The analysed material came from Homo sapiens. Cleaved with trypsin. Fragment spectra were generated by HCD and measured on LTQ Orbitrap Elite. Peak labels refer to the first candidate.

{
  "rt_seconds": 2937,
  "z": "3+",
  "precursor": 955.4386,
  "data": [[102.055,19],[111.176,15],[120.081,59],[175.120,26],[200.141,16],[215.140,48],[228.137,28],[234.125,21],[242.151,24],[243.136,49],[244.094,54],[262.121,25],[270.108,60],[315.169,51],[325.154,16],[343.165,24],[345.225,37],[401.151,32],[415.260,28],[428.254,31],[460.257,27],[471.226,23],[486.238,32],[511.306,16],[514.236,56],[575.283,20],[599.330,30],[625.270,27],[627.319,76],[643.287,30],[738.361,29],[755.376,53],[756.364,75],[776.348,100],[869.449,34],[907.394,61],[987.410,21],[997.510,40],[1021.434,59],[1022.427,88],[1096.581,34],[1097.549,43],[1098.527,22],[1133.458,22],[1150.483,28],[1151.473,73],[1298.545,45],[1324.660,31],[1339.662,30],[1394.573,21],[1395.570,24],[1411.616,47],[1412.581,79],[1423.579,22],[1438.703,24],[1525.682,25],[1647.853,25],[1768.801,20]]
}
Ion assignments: 175.120 (y1 +R), 345.225 (y3 +AV), 460.257 (y4 +D), 575.283 (y5 +D), 776.348 (y7 +SN), 907.394 (y8 +M), 1022.427 (y9 +N[Deamidated]), 1151.473 (y10 +E), 1298.545 (y11 +F), 1412.581 (y12 +N), 1525.682 (y13 +I), 243.136 (b2 +IE), 643.287 (b6), 756.364 (b7 +L), 869.449 (b8 +L), 997.510 (b9 +Q), 1096.581 (b10 +V), 1339.662 (b12 +NE), 1133.458 (y10-H2O), 1394.573 (y12-H2O), 1395.570 (y12-NH3), 625.270 (b6-H2O), 738.361 (b7-H2O), 215.140 (a2), 200.141 (internal QV-CO), 228.137 (internal QV), 234.125 (internal NF-CO), 242.151 (internal LQ), 244.094 (internal NE), 262.121 (internal NF), 270.108 (internal PGD), 325.154 (internal VNE-H2O), 343.165 (internal VNE), 401.151 (internal PGDM), 471.226 (internal QVNE), 514.236 (internal PGDML), 627.319 (internal PGDMLL), 102.055 (imm. E), 120.081 (imm. F)
Candidates, best first:
#1 IEPGDMLLQVNEINFEN[Deamidated]MSNDDAVR	0.98
Modifications: deamidation on N17
Chemical formula: C120H190N32O45S2
Precursor error: -2.3 ppm
Matched intensity: 72%
Bond coverage: 17 of 24
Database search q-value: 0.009
Precursor neutral mass: 2863.294 Da
Stretches of unproven order: I1-E2, P3-M6, N11-E12, S19-N20, A23-V24